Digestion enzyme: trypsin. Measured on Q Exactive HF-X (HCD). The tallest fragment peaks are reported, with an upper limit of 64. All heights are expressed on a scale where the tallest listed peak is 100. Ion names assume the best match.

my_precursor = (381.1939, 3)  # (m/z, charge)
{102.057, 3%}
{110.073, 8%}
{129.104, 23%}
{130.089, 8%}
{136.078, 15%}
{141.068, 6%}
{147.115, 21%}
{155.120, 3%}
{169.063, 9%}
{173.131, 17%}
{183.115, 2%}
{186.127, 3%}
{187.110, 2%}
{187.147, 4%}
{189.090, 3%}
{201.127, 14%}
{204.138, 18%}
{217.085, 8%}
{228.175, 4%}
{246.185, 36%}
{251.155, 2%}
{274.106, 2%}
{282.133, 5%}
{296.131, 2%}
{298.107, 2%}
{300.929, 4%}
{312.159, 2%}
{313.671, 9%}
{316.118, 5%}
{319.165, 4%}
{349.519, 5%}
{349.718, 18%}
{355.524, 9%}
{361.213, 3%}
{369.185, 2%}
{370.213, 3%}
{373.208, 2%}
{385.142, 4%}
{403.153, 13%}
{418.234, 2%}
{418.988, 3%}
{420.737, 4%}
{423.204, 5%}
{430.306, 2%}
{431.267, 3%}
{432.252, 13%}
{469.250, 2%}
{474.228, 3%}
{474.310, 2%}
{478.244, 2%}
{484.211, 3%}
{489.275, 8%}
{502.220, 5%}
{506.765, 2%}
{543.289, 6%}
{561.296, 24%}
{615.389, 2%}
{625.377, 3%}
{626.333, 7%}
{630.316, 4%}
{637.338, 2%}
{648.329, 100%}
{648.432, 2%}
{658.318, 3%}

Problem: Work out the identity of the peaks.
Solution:
- y1 +K, 147.115
- y2 +G, 204.138
- y3 +D, 319.165
- y4 +V, 418.234
- y5 +A, 489.275
- y6 +H, 626.333
- y6(2+), 313.671
- y7(2+) +I, 370.213
- y8(2+) +T, 420.737
- y9(2+) +D, 478.244
- y10(2+) +G, 506.765
- b4, 403.153
- y1-18, 129.104
- y1-17, 130.089
- y2-18, 186.127
- y2-17, 187.110
- y7-18(2+), 361.213
- y9-18(2+), 469.250
- b2-18, 169.063
- b4-18, 385.142
- a1, 102.057
- a3, 274.106
- int HAVD, 423.204
- imm(H), 110.073

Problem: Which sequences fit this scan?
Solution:
1. EGDTIHAVDGK (prob. 99%)